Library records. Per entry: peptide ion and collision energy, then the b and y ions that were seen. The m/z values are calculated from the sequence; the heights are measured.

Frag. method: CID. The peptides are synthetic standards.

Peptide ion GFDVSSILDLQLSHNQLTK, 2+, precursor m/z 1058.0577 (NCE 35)
MZ 320.124 INT 6 = b(3)
MZ 361.245 INT 5 = y(3)
MZ 419.193 INT 5 = b(4)
MZ 489.303 INT 7 = y(4)
MZ 506.225 INT 5 = b(5)
MZ 591.336 INT 1 = y(10)++
MZ 593.257 INT 5 = b(6)
MZ 603.346 INT 27 = y(5)
MZ 648.849 INT 2 = y(11)++
MZ 705.391 INT 5 = y(12)++
MZ 706.341 INT 14 = b(7)
MZ 740.405 INT 34 = y(6)
MZ 756.888 INT 4 = b(14)++
MZ 761.933 INT 8 = y(13)++
MZ 805.449 INT 24 = y(14)++
MZ 813.910 INT 2 = b(15)++
MZ 819.425 INT 9 = b(8)
MZ 827.437 INT 100 = y(7)
MZ 848.965 INT 17 = y(15)++
MZ 877.939 INT 5 = b(16)++
MZ 898.499 INT 59 = y(16)++
MZ 934.452 INT 21 = b(9)
MZ 940.521 INT 66 = y(8)
MZ 956.013 INT 12 = y(17)++
MZ 985.005 INT 4 = b(18)++
MZ 1029.547 INT 17 = y(18)++
MZ 1047.536 INT 6 = b(10)
MZ 1068.580 INT 17 = y(9)
MZ 1175.594 INT 13 = b(11)
MZ 1181.664 INT 85 = y(10)
MZ 1288.678 INT 16 = b(12)
MZ 1296.691 INT 95 = y(11)
MZ 1375.710 INT 10 = b(13)
MZ 1409.775 INT 96 = y(12)
MZ 1512.769 INT 14 = b(14)
MZ 1522.859 INT 14 = y(13)
MZ 1609.891 INT 13 = y(14)
MZ 1626.812 INT 8 = b(15)
MZ 1696.923 INT 15 = y(15)
MZ 1754.871 INT 8 = b(16)
MZ 1867.955 INT 14 = b(17)
MZ 1969.003 INT 2 = b(18)

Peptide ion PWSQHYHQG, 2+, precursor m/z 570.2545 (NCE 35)
MZ 204.098 INT 8 = y(2)
MZ 284.139 INT 34 = b(2)
MZ 318.648 INT 2 = b(5)++
MZ 321.143 INT 1 = y(5)++
MZ 341.157 INT 25 = y(3)
MZ 371.171 INT 4 = b(3)
MZ 400.180 INT 2 = b(6)++
MZ 428.688 INT 5 = y(7)++
MZ 468.709 INT 24 = b(7)++
MZ 499.230 INT 13 = b(4)
MZ 504.220 INT 33 = y(4)
MZ 521.728 INT 39 = y(8)++
MZ 532.738 INT 100 = b(8)++
MZ 636.289 INT 17 = b(5)
MZ 641.279 INT 16 = y(5)
MZ 769.338 INT 8 = y(6)
MZ 799.352 INT 29 = b(6)
MZ 856.370 INT 73 = y(7)
MZ 936.411 INT 48 = b(7)
MZ 1042.449 INT 5 = y(8)

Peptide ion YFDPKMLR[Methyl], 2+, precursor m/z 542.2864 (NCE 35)
MZ 189.135 INT 5 = y(1)
MZ 302.219 INT 5 = y(2)
MZ 311.139 INT 15 = b(2)
MZ 329.707 INT 62 = y(5)++
MZ 387.221 INT 15 = y(6)++
MZ 426.166 INT 40 = b(3)
MZ 433.259 INT 11 = y(3)
MZ 460.755 INT 11 = y(7)++
MZ 523.219 INT 3 = b(4)
MZ 561.354 INT 6 = y(4)
MZ 658.407 INT 100 = y(5)
MZ 773.434 INT 32 = y(6)
MZ 895.438 INT 3 = b(7)
MZ 920.502 INT 2 = y(7)